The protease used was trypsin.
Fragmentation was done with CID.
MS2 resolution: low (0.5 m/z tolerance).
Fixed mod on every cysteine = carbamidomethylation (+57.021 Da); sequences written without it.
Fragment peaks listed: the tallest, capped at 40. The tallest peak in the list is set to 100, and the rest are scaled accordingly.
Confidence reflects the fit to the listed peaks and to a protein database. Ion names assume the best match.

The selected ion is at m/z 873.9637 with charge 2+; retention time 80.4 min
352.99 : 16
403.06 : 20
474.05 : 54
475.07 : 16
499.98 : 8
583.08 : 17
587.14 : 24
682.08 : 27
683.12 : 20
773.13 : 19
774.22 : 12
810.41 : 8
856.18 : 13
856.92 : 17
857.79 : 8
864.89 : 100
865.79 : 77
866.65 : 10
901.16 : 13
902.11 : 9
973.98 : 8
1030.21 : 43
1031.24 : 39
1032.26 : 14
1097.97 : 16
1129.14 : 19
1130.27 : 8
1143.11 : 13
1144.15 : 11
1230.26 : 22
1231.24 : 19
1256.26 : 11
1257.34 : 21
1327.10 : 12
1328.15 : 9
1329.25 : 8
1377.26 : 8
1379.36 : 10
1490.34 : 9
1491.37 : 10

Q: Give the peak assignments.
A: 403.06 -> y3 +LDR; 474.05 -> y4 +A; 587.14 -> y5 +L; 773.13 -> y6 +W; 901.16 -> y7 +Q; 1030.21 -> y8 +E; 1129.14 -> y9 +V; 1230.26 -> y10 +T; 1377.26 -> y11 +F; 1490.34 -> y12 +L; 810.41 -> y13²⁺ +Q; 352.99 -> b3-NH3; 499.98 -> b4-NH3; 1256.26 -> b10-NH3; 864.89 -> p-H2O²⁺; 475.07 -> y4 iso1; 774.22 -> y6 iso1; 902.11 -> y7 iso1; 1130.27 -> y9 iso1; 1231.24 -> y10 iso1; 1491.37 -> y12 iso1

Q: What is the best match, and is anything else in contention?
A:
- QQLFTVEQWLALDR | almost certain

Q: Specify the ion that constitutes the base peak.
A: What appears at m/z 864.89 is p-H2O²⁺, namely the whole peptide after loss of water.

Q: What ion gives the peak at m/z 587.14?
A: The ion at m/z 587.14 is y5, corresponding to the last 5 residues (LALDR), charge 1+.